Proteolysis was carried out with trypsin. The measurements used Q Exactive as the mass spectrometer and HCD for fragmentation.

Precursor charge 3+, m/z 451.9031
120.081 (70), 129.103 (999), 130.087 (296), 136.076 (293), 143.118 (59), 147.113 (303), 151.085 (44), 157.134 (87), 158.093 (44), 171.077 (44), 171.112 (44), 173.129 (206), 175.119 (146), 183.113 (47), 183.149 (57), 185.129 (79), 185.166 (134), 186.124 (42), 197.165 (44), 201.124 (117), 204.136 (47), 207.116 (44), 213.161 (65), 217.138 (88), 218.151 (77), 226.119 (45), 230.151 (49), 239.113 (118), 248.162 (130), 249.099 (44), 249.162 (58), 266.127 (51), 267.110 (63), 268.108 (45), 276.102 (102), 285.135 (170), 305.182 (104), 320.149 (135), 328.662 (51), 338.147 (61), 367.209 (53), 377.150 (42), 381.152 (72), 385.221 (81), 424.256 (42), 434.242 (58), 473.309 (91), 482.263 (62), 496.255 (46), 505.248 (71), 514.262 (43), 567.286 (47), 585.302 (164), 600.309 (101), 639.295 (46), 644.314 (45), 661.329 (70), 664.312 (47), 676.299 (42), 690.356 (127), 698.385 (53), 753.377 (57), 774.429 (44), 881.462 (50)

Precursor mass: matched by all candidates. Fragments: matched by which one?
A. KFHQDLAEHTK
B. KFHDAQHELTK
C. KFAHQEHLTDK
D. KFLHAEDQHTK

A: KFHQDLAEHTK. Series b and y, matched ions: 8 for A, 3 for B, 2 for C and 3 for D.

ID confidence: 0.99
Assigned peaks: y1 147.113, y2 248.162, y3 385.221, y4 514.262, y5 585.302, y6 698.385, b3^2+ 207.116, b5^2+ 328.662, y1-18 129.103, y1-17 130.087, y2-18 230.151, y3-18 367.209, y4-18 496.255, y5-18 567.286, b5-17 639.295, b5-17^2+ 320.149, int AEH 338.147, int HQD 381.152, immonium F 120.081